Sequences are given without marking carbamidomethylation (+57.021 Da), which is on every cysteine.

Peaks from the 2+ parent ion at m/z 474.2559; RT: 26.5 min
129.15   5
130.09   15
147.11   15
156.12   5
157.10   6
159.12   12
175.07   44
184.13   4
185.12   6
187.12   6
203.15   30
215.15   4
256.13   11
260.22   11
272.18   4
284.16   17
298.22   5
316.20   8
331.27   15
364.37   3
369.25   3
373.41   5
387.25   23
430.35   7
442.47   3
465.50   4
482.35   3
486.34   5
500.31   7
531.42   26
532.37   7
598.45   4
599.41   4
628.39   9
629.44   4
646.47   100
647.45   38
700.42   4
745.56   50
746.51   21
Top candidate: DSVDTVAIK, 60%; else something else, 40%
Observed mass: 946.497 Da
Marked peaks: [(175.07, "a2"), (147.11, "y1")]

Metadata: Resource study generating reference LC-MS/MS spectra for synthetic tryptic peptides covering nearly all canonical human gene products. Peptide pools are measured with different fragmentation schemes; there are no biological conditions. The sample: run type: standard. Fragmented by HCD. Material: synthetic peptides.